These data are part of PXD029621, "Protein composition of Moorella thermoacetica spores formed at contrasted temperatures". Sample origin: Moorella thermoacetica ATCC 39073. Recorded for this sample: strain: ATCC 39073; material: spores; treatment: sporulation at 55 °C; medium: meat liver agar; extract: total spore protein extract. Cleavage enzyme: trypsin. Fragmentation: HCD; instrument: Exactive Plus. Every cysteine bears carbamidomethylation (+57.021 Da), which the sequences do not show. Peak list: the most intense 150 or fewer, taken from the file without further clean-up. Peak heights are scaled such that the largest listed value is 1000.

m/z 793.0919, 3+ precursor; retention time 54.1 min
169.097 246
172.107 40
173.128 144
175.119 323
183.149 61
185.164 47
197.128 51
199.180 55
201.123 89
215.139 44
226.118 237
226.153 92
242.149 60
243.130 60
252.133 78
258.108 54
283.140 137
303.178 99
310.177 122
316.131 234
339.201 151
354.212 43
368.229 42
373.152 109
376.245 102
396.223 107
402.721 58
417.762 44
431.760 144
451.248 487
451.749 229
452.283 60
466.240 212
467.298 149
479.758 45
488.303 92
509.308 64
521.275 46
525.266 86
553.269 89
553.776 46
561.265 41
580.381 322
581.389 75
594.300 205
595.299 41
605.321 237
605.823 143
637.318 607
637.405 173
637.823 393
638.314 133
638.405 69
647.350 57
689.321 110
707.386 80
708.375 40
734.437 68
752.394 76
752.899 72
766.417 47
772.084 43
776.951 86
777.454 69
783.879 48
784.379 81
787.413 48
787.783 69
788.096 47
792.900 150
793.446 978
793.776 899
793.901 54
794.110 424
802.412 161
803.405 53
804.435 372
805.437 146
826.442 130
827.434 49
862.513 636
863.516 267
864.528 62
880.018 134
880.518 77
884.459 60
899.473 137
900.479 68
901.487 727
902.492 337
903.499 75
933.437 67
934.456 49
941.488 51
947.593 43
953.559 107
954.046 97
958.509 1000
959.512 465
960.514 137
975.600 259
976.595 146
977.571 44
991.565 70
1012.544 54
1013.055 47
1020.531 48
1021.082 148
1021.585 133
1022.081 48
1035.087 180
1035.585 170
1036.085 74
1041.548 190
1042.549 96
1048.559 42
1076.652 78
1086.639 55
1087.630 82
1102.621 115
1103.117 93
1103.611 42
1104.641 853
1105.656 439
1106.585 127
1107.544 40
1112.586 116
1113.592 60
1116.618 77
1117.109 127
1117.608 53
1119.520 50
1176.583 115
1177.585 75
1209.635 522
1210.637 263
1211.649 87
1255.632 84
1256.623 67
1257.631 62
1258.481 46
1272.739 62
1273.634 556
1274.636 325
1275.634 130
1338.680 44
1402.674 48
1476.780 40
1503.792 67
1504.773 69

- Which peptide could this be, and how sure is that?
  1. KPQIIGPQIEPAM(ox)GPPLQYQR (confidence 0.99)

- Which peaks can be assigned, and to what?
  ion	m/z
b3-NH3++	169.097
y1+	175.119
int(PQ)	226.118
b2+	226.153
int(QI)	242.149
int(GPP)	252.133
int(GPQ)	283.140
y2+	303.178
int(PAM(ox))	316.131
int(PQI)	339.201
b3+	354.212
int(PAM(ox)G)	373.152
int(IGPQ)	396.223
y6++	402.721
b8++	431.760
y7++	451.248
y7++ iso1	451.749
int(PQII)	452.283
y3+	466.240
b4+	467.298
y8++	479.758
b9++	488.303
int(PQIIG)	509.308
y9-CH4SO++	521.275
y9++	553.269
y9++ iso1	553.776
b5+	580.381
b5+ iso1	581.389
y4+	594.300
y4+ iso1	595.299
y11-CH4SO++	605.321
y11-CH4SO++ iso1	605.823
y11++	637.318
b6+	637.405
y11++ iso1	637.823
b6+ iso1	638.405
y5+	707.386
y6+	804.435
y6+ iso1	805.437
b16-NH3++	827.434
b8+	862.513
b8+ iso1	863.516
y7-NH3+	884.459
y7+	901.487
y7+ iso1	902.492
y7+ iso2	903.499
y8-NH3+	941.488
y8+	958.509
y8+ iso1	959.512
y8+ iso2	960.514
b9+	975.600
b9+ iso1	976.595
y18++	1012.544
y9-CH4SO+	1041.548
y9-CH4SO+ iso1	1042.549
a10+	1076.652
b10-H2O+	1086.639
b10+	1104.641
y10-CH4SO+	1112.586
y10-CH4SO+ iso1	1113.592
y10+	1176.583
y10+ iso1	1177.585
y11-CH4SO+	1209.635
y11-CH4SO+ iso1	1210.637
y11-CH4SO+ iso2	1211.649
b12+	1272.739
y11+	1273.634
y11+ iso1	1274.636
y11+ iso2	1275.634
y12-CH4SO+	1338.680
y12+	1402.674
b14+	1476.780